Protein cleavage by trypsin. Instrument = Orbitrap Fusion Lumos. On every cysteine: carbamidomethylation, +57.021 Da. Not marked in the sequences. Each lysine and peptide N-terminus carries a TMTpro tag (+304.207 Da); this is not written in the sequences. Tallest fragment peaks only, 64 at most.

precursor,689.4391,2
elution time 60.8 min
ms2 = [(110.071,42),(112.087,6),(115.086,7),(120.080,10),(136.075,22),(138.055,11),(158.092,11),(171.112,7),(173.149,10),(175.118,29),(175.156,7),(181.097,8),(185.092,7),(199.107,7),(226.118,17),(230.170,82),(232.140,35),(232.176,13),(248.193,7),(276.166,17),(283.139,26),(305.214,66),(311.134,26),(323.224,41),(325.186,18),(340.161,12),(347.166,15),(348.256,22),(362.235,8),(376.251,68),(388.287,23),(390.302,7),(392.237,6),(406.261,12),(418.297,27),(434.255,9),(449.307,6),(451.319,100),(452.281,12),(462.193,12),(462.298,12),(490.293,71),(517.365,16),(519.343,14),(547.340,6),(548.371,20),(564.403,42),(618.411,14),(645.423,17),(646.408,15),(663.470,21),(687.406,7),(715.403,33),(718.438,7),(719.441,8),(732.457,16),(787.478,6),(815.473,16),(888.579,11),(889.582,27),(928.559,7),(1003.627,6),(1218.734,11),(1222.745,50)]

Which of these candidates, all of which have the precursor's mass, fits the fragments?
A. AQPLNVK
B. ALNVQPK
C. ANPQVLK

C, sequence ANPQVLK. Matches (b and y ions) = 2 for A, 3 for B and 7 for C.

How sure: 0.95
Peak identities: 305.214: cleaved tag; 325.186: int. PQV; 340.161: int. NPQ; 348.256: a1; 376.251: b1; 451.319: y1; 462.298: a2; 490.293: b2; 564.403: y2; 663.470: y3; 687.406: a4; 715.403: b4; 888.579: y5